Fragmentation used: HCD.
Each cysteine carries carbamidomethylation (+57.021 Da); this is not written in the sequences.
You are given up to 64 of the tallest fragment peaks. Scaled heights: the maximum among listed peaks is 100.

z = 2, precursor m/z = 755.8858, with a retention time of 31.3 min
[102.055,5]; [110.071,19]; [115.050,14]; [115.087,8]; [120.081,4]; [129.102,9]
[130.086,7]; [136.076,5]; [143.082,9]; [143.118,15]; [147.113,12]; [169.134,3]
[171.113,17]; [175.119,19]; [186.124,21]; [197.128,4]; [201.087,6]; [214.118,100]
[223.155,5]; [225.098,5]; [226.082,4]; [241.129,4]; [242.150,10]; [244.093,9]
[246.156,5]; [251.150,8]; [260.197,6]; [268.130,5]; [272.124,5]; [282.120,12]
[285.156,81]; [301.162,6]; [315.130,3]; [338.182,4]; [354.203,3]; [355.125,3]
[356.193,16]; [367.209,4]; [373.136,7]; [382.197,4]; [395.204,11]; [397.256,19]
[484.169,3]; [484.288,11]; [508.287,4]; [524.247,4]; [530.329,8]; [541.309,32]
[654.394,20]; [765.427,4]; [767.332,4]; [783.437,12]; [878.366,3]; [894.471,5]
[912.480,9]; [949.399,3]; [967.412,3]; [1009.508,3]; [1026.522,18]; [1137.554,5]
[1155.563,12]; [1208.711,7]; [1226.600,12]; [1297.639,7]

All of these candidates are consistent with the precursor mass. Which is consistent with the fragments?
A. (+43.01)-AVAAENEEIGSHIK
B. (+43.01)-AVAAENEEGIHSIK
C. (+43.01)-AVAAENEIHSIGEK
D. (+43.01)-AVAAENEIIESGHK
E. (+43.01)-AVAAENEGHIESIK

A fits best. b and y ions matched in the spectrum: 16 for A, 14 for B, 11 for C, 11 for D and 12 for E.

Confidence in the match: 0.90
Peak labels: immonium E = 102.055, immonium H = 110.071, b1 = 115.050, AA-CO internal = 115.087, y1-H2O = 129.102, y1-NH3 = 130.086, AA internal = 143.082, VA-CO internal = 143.118, y1 = 147.113, VA internal = 171.113, a2 = 186.124, AE internal = 201.087, b2 = 214.118, HI-CO internal = 223.155, SH internal = 225.098, EN-H2O internal = 226.082, VAA internal = 242.150, EN internal = 244.093, HI internal = 251.150, y2 = 260.197, AAE internal = 272.124, GSH internal = 282.120, b3 = 285.156, AEN internal = 315.130, b4-H2O = 338.182, ENE-H2O internal = 355.125, b4 = 356.193, ENE internal = 373.136, IGSH internal = 395.204, y3 = 397.256, y4 = 484.288, y5 = 541.309, y6 = 654.394, y7-H2O = 765.427, y7 = 783.437, y8-H2O = 894.471, y8 = 912.480, y9 = 1026.522, y10-H2O = 1137.554, y10 = 1155.563, y11 = 1226.600, y12 = 1297.639